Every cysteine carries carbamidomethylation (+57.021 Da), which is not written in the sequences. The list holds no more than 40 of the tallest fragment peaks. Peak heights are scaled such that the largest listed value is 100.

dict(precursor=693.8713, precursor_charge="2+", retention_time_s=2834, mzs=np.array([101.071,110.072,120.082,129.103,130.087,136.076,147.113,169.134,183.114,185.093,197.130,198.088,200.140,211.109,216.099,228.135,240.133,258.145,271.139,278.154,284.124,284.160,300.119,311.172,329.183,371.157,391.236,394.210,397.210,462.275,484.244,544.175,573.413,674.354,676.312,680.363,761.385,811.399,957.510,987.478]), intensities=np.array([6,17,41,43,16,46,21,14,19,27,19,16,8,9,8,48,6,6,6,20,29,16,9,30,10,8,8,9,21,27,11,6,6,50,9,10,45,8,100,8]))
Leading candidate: INTTPVSPDALMK
Posterior probability: 99%
Modified residues: none | Calculated mass: 1385.7225 Da | Matched intensity: 74% | Cleavages seen: 9 of 12 | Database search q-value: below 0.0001 | Neutral mass: 1385.728 Da | Residues whose order the peaks leave open: I1-N2, P5-V6, P8-D9
Identified fragments:
147.113	y1+
278.154	y2+
391.236	y3+
462.275	y4+
674.354	y6+
761.385	y7+
957.510	y9+
228.135	b2+
329.183	b3+
129.103	y1-H2O+
130.087	y1-NH3+
211.109	b2-NH3+
311.172	b3-H2O+
200.140	a2+
169.134	internal-PV-CO
185.093	internal-SP
197.130	internal-PV
198.088	internal-NT-H2O
216.099	internal-NT
284.124	internal-PDA
284.160	internal-PVS
300.119	internal-SPD
371.157	internal-SPDA
397.210	internal-PDAL

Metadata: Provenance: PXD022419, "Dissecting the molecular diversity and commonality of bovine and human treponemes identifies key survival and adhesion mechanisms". Sample details: material: cell pellet. The sample was digested using trypsin. What were the spectra measured on? Q Exactive.